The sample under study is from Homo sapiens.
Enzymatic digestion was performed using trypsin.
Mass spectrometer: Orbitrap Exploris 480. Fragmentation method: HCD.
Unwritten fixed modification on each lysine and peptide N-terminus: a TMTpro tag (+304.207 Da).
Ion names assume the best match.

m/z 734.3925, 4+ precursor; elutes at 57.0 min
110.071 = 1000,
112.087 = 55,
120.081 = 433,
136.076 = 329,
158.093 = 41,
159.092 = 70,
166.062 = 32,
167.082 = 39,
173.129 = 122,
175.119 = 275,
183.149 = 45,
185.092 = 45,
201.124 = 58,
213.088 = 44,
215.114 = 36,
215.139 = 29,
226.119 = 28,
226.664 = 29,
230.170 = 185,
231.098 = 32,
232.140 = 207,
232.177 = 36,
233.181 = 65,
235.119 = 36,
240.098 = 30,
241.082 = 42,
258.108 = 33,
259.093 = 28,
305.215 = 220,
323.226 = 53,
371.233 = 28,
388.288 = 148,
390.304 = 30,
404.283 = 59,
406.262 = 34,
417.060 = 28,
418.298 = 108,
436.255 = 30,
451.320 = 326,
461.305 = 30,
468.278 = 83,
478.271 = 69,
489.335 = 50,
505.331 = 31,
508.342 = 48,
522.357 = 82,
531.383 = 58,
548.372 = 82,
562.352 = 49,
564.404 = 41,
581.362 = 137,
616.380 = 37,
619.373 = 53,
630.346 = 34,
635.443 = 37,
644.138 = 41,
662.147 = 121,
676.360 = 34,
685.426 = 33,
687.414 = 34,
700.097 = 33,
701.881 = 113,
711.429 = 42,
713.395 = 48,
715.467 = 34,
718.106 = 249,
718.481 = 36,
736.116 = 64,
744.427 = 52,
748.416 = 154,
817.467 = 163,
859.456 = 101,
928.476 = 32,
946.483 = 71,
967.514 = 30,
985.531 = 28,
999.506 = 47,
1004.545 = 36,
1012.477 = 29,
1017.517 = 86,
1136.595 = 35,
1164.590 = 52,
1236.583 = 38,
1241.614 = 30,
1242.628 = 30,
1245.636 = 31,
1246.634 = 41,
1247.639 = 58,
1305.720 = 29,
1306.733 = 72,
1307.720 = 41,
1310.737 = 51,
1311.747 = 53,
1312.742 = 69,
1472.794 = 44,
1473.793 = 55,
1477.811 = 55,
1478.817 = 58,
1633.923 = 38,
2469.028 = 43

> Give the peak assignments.
- immonium H, 110.071
- immonium F, 120.081
- immonium Y, 136.076
- y1+, 175.119
- tag ion, 305.215
- y2+, 232.140
- y12++, 817.467
- b2+, 581.362
- b4+, 859.456
- b6+, 1017.517
- b1+, 468.278
- b5+, 946.483
- immonium R-NH3, 112.087
- int. GEK, 619.373
- b3+, 744.427
- b7+, 1164.590
- int. EK, 562.352
- b6-H2O+, 999.506
- int. PD-CO, 185.092
- int. PD, 213.088
- y10++, 711.429
- y1-NH3+, 158.093
- y12+, 1633.923
- y2-NH3+, 215.114
- int. HP, 235.119
- a7+, 1136.595
- b5-H2O+, 928.476

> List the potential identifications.
YIYDSAFHPDTGEKMILIGR
Conf.: 99%

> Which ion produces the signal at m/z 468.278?
m/z 468.278 = b1+; the first residue (Y), charge 1+.

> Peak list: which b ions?
b1, b2, b3, b4, b5, b6 and b7.

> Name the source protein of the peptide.
Sideroflexin-1 (SFXN1, Q9H9B4), residues 73 to 92.